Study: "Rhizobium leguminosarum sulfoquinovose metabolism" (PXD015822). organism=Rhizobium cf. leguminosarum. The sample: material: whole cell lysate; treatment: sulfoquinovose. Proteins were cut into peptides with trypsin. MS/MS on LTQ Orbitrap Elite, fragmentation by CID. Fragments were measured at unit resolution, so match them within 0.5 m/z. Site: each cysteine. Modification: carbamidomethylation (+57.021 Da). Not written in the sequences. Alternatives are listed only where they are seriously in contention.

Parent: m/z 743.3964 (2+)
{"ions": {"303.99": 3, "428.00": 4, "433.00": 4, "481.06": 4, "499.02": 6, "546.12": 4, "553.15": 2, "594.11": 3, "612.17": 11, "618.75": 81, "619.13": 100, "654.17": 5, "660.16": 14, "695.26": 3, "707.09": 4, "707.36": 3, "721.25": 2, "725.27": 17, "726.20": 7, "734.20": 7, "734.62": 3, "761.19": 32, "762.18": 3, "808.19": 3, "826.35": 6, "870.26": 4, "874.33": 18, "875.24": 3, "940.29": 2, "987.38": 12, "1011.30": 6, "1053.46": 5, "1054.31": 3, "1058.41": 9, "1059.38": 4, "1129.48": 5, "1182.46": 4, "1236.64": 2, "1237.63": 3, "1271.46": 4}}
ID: AGDLAALLTNLEER (confidence 99%)
Modified residues: none
Theoretical neutral mass: 1484.7835 Da
Backbone bonds with an ion: 9 of 13
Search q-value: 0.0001
Observed mass: 1484.778 Da
Residues the ladder does not order: A1-L4, E13-R14
Annotated peaks:
303.99: y2
428.00: b5
433.00: y3
481.06: b6-H2O
499.02: b6
546.12: y4
594.11: b7-H2O
612.17: b7
660.16: y5
707.36: b8-H2O
725.27: b8
726.20: b8 iso1
734.20: precursor-H2O²⁺
761.19: y6
762.18: y6 iso1
826.35: b9
874.33: y7
875.24: y7 iso1
940.29: b10
987.38: y8
1053.46: b11
1054.31: b11 iso1
1058.41: y9
1059.38: y9 iso1
1129.48: y10
1182.46: b12